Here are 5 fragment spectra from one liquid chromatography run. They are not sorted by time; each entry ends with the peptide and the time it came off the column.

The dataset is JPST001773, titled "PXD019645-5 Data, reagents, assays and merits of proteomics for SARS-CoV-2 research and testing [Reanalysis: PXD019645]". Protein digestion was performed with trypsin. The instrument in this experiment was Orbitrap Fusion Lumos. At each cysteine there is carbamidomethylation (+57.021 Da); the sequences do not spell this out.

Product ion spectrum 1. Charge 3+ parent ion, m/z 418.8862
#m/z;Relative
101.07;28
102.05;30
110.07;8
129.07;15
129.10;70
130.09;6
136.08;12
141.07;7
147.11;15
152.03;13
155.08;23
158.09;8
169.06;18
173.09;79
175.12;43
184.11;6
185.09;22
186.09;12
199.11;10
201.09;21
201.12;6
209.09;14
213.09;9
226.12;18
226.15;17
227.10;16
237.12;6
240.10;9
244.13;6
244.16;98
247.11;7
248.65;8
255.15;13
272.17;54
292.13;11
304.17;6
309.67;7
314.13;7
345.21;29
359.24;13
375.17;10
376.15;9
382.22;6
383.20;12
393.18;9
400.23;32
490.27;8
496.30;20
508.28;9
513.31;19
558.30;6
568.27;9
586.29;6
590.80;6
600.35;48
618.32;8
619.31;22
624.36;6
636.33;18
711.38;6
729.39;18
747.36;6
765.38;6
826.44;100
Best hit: GQDKPESLQPR, probability 99%
Matched peaks:
mz,ion
175.12,y_1
272.17,y_2
400.23,y_3
513.31,y_4
600.35,y_5
729.39,y_6
826.44,y_7
186.09,b_2
255.15,y_2-NH3
382.22,y_3-H2O
383.20,y_3-NH3
711.38,y_6-H2O
590.80,y_10-NH3^2
169.06,b_2-NH3
158.09,a_2
314.13,int PES
101.07,immonium Q
102.05,immonium E
Eluted at 3.5 min

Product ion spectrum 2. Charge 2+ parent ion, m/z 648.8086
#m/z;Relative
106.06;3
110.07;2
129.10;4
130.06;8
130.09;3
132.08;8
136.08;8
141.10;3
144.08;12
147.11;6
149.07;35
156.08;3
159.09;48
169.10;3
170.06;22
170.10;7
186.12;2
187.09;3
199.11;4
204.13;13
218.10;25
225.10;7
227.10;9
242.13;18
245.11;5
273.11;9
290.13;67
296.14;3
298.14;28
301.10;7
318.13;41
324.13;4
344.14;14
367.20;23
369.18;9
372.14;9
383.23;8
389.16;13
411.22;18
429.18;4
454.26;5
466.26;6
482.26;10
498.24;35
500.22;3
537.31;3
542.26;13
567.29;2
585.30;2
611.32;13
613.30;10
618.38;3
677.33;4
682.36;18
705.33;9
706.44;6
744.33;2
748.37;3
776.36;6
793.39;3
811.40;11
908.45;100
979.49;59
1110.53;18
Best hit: WMAPEAIMYGK, probability 99%
Matched peaks:
mz,ion
147.11,y_1
204.13,y_2
367.20,y_3
498.24,y_4
611.32,y_5
682.36,y_6
811.40,y_7
908.45,y_8
979.49,y_9
1110.53,y_10
318.13,b_2
389.16,b_3
129.10,y_1-H2O
130.09,y_1-NH3
186.12,y_2-H2O
793.39,y_7-H2O
290.13,a_2
141.10,int AP-CO
169.10,int AP
199.11,int PE-CO
227.10,int PE
298.14,int APE
369.18,int APEA
411.22,int PEAI
429.18,int MAPE
542.26,int PEAIM
705.33,int PEAIMY
136.08,immonium Y
159.09,immonium W
Eluted at 12.1 min

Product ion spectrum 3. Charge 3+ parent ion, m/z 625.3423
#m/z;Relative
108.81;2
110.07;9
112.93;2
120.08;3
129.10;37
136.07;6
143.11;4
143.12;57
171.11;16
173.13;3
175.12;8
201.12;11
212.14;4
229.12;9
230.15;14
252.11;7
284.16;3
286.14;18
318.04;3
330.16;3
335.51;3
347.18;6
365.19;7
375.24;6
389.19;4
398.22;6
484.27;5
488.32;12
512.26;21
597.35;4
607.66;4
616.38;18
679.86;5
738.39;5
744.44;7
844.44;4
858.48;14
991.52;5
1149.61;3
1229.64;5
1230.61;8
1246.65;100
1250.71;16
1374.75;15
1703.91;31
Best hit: AVDLTKPYQNQQLSIR, probability 99%
Matched peaks:
mz,ion
175.12,y_1
375.24,y_3
488.32,y_4
616.38,y_5
744.44,y_6
858.48,y_7
1149.61,y_9
1246.65,y_10
1374.75,y_11
1703.91,y_14
171.11,b_2
286.14,b_3
1229.64,y_10-NH3
143.12,a_2
173.13,int LS-CO
201.12,int LS
212.14,int TK-H2O
229.12,int DL
230.15,int TK
330.16,int DLT
389.19,int PYQ
136.07,immonium Y
Eluted at 9.2 min

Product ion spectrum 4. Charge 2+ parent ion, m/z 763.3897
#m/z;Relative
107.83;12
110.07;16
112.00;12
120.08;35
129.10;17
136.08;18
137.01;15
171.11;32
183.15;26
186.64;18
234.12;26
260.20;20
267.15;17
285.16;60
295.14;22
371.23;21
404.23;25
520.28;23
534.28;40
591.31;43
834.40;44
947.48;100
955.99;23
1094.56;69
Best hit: LGNFFINEAMELK, probability 99%
Matched peaks:
mz,ion
260.20,y_2
520.28,y_4
591.31,y_5
834.40,y_7
947.48,y_8
1094.56,y_9
171.11,b_2
285.16,b_3
129.10,y_1-H2O
371.23,y_3-H2O
267.15,b_3-H2O
295.14,int FF
120.08,immonium F
Eluted at 14.7 min

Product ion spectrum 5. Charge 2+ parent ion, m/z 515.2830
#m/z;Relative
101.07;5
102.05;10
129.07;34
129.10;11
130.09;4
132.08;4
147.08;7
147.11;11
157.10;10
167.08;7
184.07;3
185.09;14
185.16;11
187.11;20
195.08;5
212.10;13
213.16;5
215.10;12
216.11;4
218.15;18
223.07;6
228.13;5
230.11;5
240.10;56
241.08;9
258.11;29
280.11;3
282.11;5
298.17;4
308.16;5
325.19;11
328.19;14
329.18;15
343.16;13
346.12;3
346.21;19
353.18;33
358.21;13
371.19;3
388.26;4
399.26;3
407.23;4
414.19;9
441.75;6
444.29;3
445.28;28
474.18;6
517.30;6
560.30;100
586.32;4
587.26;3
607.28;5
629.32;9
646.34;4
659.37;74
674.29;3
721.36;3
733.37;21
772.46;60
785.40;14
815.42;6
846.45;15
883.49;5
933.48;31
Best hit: EQLVDVQAK, probability 99%
Matched peaks:
mz,ion
147.11,y_1
218.15,y_2
346.21,y_3
445.28,y_4
560.30,y_5
659.37,y_6
772.46,y_7
258.11,b_2
371.19,b_3
129.10,y_1-H2O
130.09,y_1-NH3
328.19,y_3-H2O
329.18,y_3-NH3
883.49,y_8-NH3
441.75,y_8-H2O^2
240.10,b_2-H2O
241.08,b_2-NH3
353.18,b_3-H2O
102.05,a_1
230.11,a_2
185.16,int LV-CO
187.11,int VD-CO
213.16,int LV
215.10,int VD
228.13,int VQ
343.16,int DVQ
101.07,immonium Q
Eluted at 6.6 min